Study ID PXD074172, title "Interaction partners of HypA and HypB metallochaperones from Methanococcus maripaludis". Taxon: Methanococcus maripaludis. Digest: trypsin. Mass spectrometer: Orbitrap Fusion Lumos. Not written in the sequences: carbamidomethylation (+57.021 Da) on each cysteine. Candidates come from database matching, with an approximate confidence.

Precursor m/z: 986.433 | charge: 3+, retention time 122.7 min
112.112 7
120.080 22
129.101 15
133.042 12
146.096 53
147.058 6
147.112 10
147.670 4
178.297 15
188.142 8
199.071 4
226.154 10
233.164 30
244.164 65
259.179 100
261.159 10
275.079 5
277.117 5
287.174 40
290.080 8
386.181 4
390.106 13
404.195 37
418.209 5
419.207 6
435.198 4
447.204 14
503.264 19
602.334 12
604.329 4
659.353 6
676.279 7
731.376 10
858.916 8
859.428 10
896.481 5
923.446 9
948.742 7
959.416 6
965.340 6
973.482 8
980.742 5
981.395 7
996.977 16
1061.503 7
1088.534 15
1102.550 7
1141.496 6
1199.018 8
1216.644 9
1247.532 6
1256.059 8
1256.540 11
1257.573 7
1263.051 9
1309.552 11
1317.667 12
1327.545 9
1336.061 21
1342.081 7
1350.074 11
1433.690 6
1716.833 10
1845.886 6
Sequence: [Delta:H(2)C(2)]-IFCNDCEFEGNLDTKDELEVVCPK
Match confidence: 0.80
Observed mass: 2956.277 Da
Peak annotations:
| m/z | ion |
|---|---|
| 259.179 | a2 |
| 244.164 | y2 |
| 287.174 | b2 |
| 404.195 | y3 |
| 120.080 | imm(F) |
| 1336.061 | y22^2 |
| 503.264 | y4 |
| 996.977 | y17^2 |
| 129.101 | y1-H2O |
| 1088.534 | y9 |
| 447.204 | b3 |
| 390.106 | internal CND |
| 1317.667 | y11 |
| 602.334 | y5 |
| 133.042 | imm(C(cam)) |
| 226.154 | y2-H2O |
| 731.376 | y6 |
| 1716.833 | y15 |
| 147.112 | y1 |
| 1216.644 | y10 |
| 1327.545 | y22-NH3^2 |
| 923.446 | y16^2 |
| 1199.018 | y20^2 |
| 290.080 | internal CE |
| 858.916 | y15^2 |
| 1256.059 | y21^2 |
| 112.112 | a1 |
| 676.279 | b5 |
| 1061.503 | y18^2 |
| 1845.886 | y16 |
| 1247.532 | y21-NH3^2 |
| 419.207 | a3 |
| 965.340 | b7 |
| 277.117 | internal EF |
| 275.079 | internal CN |